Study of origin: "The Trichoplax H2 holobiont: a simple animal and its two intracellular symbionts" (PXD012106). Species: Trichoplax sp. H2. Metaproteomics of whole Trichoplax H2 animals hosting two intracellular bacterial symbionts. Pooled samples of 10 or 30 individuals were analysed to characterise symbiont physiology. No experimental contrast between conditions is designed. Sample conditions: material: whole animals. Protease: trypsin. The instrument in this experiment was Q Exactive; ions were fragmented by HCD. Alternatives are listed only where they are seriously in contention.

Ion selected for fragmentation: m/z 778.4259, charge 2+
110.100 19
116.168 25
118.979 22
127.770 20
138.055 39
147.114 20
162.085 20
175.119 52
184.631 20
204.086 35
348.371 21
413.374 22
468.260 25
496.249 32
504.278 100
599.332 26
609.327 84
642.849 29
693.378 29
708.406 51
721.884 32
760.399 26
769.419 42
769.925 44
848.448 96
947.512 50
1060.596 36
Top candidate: IGTSHLVTKDESIR
Conf.: confident
Mods: none | Theoretical neutral mass: 1554.8366 Da | Precursor error: +0.4 ppm | Explained intensity: 72% | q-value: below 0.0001 | Protein match: Ribosomal protein L11 (TRIADDRAFT_33922, B3SDH7) | Residues: 140-153 | Neutral mass: 1554.837 Da | Stretches of unproven order: T8-D10, E11-I13
Peak identities: 175.119 [y1]; 468.260 [a5]; 496.249 [b5]; 504.278 [y4]; 599.332 [y10(2+)]; 609.327 [b6]; 642.849 [y11(2+)]; 693.378 [y12(2+)]; 708.406 [b7]; 721.884 [y13(2+)]; 769.419 [precursor-18(2+)]; 769.925 [precursor-18(2+) M+1]; 848.448 [y7]; 947.512 [y8]; 1060.596 [y9]